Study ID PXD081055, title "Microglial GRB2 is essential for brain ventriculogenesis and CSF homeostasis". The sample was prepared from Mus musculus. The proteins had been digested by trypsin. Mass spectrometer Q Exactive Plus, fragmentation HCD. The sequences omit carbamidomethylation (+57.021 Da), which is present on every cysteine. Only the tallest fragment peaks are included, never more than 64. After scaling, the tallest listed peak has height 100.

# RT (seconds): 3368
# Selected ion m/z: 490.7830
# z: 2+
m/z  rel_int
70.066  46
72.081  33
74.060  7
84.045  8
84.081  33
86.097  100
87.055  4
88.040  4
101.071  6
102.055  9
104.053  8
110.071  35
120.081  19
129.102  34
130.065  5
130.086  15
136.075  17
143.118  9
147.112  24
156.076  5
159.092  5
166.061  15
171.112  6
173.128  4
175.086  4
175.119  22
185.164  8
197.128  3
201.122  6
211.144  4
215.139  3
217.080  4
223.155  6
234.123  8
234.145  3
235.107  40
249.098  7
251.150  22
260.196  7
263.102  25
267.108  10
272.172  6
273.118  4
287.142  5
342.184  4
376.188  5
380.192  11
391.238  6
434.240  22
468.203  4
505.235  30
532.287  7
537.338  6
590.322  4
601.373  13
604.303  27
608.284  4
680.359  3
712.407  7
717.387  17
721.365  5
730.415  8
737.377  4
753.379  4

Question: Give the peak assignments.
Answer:
147.112,y1 +K
260.196,y2 +L
391.238,y3 +M
601.373,y5 +PI
730.415,y6 +E
434.240,y7^2 +H
251.150,b2 +IH
380.192,b3 +E
721.365,b6 +PIM
129.102,y1-H2O
130.086,y1-NH3
712.407,y6-H2O
223.155,a2
211.144,internal-PI
249.098,internal-HE-H2O
267.108,internal-HE
342.184,internal-PIM
70.066,imm(P)
84.045,imm(E-H2O)
84.081,imm(K-NH3)
86.097,imm(L/I)
102.055,imm(E)
104.053,imm(M)
110.071,imm(H)

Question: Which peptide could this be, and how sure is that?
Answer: IHEPIMLK (near certain, 99%)